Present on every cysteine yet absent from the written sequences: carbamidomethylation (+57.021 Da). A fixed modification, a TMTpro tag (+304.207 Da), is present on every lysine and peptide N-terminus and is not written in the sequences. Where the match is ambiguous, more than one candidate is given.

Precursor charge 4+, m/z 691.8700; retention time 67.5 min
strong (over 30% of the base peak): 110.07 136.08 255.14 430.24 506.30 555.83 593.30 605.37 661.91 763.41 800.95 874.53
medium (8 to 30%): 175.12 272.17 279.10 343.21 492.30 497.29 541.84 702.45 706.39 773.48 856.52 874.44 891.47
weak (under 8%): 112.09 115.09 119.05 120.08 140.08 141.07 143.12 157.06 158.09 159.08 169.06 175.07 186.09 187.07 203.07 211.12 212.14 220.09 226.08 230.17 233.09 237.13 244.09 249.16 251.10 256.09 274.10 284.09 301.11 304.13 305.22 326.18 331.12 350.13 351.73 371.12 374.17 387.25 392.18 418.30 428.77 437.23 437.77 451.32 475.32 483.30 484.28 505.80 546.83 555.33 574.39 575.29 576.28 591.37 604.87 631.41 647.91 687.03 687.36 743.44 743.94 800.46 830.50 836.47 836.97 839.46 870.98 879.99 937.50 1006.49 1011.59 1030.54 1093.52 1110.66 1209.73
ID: LGVGAATHVVIYDASDQGLYSAPR
Conf.: 0.99
Formula: C117[13C]7H195N31[15N]2O38 | Theoretical neutral mass: 2763.4516 Da | Error: -0.3 ppm | Matched intensity: 89% | Species: Homo sapiens
Labelled peaks: {"immonium H": 110.07, "immonium R-NH3": 112.09, "immonium Y": 136.08, "AS-H2O internal": 141.07, "y1-NH3": 158.09, "AS internal": 159.08, "SD-CO internal": 175.07, "y1": 175.12, "QG internal": 186.09, "DA internal": 187.07, "SD internal": 203.07, "YS-H2O internal": 233.09, "HV internal": 237.13, "DQ internal": 244.09, "YS internal": 251.10, "y2-NH3": 255.14, "DAS-H2O internal": 256.09, "y2": 272.17, "DAS internal": 274.10, "YD internal": 279.10, "DQG internal": 301.11, "tag ion": 305.22, "y3-NH3": 326.18, "SDQ internal": 331.12, "y3": 343.21, "YDA internal": 350.13, "IYD internal": 392.18, "b1": 418.30, "y4": 430.24, "y8-H2O++": 437.23, "b2": 475.32, "b8-H2O++": 497.29, "b8++": 506.30, "b9-H2O++": 546.83, "b9++": 555.83, "b3": 574.39, "y5-H2O": 575.29, "y5-NH3": 576.28, "y5": 593.30, "b10++": 605.37, "b4": 631.41, "b11++": 661.91, "prec-H2O++++": 687.36, "b5": 702.45, "y6": 706.39, "b12++": 743.44, "b12++ isotope": 743.94, "y7": 763.41, "b6": 773.48, "b13++": 800.95, "b14++": 836.47, "b14++ isotope": 836.97, "b7-H2O": 856.52, "b15-H2O++": 870.98, "y8-NH3": 874.44, "b7": 874.53, "b15++": 879.99, "y8": 891.47, "b16++": 937.50, "y9": 1006.49, "b8": 1011.59, "y10": 1093.52, "b9": 1110.66, "b10": 1209.73}

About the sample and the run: The sample is from Homo sapiens. Cell lysis in 8 M urea/EPPS, reduction (TCEP), alkylation (iodoacetamide), chloroform-methanol precipitation, Lys-C/trypsin digestion, TMTpro/TMTproD labelling with bridge channel, pooling, Sep-Pak desalting; Orbitrap Exploris 480 / Eclipse LC-MS/MS. Sample conditions: material: cells. Cleavage enzyme: trypsin. The peptide ions were fragmented by HCD.